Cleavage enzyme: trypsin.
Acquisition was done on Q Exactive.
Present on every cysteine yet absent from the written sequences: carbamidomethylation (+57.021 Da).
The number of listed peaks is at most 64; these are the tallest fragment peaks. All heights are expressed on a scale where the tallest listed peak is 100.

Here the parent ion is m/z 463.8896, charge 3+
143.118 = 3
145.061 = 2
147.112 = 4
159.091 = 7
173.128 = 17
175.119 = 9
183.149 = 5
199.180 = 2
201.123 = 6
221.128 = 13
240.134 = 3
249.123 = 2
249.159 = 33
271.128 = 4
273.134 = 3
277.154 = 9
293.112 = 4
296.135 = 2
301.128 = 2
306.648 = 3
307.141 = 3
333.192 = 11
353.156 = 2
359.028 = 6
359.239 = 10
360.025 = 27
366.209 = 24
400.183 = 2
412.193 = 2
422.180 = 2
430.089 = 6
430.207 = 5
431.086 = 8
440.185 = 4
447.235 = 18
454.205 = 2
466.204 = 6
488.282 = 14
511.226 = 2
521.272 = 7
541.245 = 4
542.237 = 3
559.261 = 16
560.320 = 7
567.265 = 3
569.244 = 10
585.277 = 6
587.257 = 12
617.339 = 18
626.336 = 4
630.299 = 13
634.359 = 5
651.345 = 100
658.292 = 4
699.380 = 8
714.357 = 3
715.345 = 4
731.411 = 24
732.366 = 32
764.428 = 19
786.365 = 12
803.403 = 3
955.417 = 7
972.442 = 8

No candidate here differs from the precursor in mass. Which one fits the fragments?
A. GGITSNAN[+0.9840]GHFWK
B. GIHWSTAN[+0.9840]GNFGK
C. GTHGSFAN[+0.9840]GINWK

Option C, GTHGSFAN[+0.9840]GINWK. b and y ions matched: 2 for A, 1 for B and 12 for C.

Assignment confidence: almost certain
Annotated peaks: {"732.37": "y6", "447.24": "y3", "617.34": "y5", "559.26": "a6", "630.30": "a7", "587.26": "b6", "333.19": "y2", "569.24": "b6-H2O", "560.32": "y4", "159.09": "imm(W)", "430.21": "y3-NH3", "147.11": "y1", "658.29": "b7", "440.19": "b5", "715.35": "y6-NH3", "803.40": "y7", "353.16": "b4", "400.18": "internal N[+0.9840]GIN", "296.14": "b3", "422.18": "b5-H2O", "412.19": "a5"}